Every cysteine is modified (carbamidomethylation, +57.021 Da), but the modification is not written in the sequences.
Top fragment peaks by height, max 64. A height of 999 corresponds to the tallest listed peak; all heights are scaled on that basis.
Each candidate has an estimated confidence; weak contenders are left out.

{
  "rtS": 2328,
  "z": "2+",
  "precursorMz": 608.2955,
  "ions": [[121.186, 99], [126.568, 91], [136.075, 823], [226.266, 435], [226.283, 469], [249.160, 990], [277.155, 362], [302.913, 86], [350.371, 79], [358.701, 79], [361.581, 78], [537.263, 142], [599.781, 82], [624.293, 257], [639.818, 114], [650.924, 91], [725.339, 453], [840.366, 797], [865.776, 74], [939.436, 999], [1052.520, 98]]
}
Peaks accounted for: {"136.075": "Y immonium", "249.160": "a2+", "277.155": "b2+", "537.263": "y5+", "599.781": "prec-NH3++", "624.293": "y6+", "725.339": "y7+", "840.366": "y8+", "939.436": "y9+", "1052.520": "y10+"}
Proposed peptides:
1) YLVDTSSSSTR (99%)
Chemical formula: C50H82N14O21; Theoretical neutral mass: 1214.5779 Da; Intensity explained: 75%; Bond coverage: 6 of 10; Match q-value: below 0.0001; Protein: Chlorophyll a-b binding protein, chloroplastic (CHLRE_10g454734v5, A0A2K3DBG0); Position in protein: 497-507; Species: Chlamydomonas reinhardtii; Neutral mass: 1214.576 Da

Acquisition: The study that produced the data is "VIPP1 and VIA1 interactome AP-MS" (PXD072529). The study covers Synechocystis sp. PCC 6803 and Chlamydomonas reinhardtii. Conditions of this sample: extract: co-immunoprecipitation eluate, in-gel trypsin digest. Proteolytic enzyme: trypsin. Peptides were fragmented with HCD.